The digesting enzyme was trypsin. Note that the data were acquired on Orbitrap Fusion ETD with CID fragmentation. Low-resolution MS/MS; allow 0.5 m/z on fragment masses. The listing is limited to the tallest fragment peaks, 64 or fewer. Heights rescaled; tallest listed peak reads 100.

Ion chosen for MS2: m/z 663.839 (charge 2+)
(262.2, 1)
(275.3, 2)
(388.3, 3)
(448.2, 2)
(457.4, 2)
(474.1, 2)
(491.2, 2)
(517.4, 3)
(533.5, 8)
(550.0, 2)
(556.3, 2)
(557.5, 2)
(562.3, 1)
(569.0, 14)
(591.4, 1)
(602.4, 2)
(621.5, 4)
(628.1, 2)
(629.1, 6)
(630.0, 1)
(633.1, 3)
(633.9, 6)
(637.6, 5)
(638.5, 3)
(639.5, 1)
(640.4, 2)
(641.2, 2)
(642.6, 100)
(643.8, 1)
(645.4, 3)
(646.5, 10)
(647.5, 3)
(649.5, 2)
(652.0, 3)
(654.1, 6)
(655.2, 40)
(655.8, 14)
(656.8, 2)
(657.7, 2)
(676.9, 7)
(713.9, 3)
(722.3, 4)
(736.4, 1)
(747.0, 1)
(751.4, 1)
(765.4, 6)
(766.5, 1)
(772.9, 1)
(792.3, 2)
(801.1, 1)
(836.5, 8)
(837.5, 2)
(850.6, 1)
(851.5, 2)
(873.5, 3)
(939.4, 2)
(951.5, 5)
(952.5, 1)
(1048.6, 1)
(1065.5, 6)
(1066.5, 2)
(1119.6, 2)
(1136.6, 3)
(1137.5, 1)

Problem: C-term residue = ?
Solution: Lysine, i.e. K.

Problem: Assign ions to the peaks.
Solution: 388.3 y3, 457.4 y4-H2O, 533.5 y9++, 569.0 y10++, 655.2 prec-H2O++, 765.4 b6, 766.5 b6 13C, 1065.5 y9, 1066.5 y9 13C, 1136.6 y10, 1137.5 y10 13C

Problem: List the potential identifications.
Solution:
#1 (+43.01)-M(+15.99)AILYNSSLQK, probability 0.90

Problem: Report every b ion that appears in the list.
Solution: b6.

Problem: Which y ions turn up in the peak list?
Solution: y3, y9 and y10.